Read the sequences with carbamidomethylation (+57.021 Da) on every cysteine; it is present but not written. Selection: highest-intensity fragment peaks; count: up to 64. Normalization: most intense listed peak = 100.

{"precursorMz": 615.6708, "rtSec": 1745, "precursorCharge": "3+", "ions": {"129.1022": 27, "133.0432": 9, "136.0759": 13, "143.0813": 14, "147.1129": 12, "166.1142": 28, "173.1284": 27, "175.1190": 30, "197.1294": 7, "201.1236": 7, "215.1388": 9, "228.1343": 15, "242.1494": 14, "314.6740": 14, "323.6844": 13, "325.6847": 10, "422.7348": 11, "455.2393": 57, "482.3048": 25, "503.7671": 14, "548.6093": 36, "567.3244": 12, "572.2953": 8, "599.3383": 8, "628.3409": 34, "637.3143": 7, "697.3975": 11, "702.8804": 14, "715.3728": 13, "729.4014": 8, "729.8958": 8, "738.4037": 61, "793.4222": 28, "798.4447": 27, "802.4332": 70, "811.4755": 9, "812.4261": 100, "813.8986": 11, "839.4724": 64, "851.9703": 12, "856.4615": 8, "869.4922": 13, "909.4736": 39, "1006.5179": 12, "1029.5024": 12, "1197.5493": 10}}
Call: AAVQALREPPPSPEQVR
Confidence: 0.99
Lower-ranked matches: nothing close
Modified residues: none; Monoisotopic mass: 1843.9904 Da; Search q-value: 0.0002
Fragment ions: 143.0813 -> b2 | 175.1190 -> y1 | 228.1343 -> int. VQ | 242.1494 -> b3 | 314.6740 -> y5++ | 455.2393 -> y8++ | 503.7671 -> y9++ | 628.3409 -> y5 | 702.8804 -> y12++ | 715.3728 -> y6 | 729.4014 -> y13-H2O++ | 729.8958 -> y13-NH3++ | 738.4037 -> y13++ | 793.4222 -> y14-H2O++ | 802.4332 -> y14++ | 811.4755 -> a8 | 812.4261 -> y7 | 839.4724 -> b8 | 851.9703 -> y15++ | 909.4736 -> y8 | 1006.5179 -> y9

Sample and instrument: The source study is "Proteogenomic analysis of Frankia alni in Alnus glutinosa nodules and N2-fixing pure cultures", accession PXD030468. The origin of the sample is Frankia alni. Proteogenomic comparison of the nitrogen-fixing actinobacterium Frankia alni in symbiosis (Alnus glutinosa root nodules, 21 days after inoculation) with nitrogen-replete pure cultures grown on propionate and ammonium. Proteins were quantified by spectral counting to find those more or less abundant in nodules. Recorded for this sample: strain: ACN14a. Peptides were generated by digestion with trypsin. Source instrument: Q Exactive HF.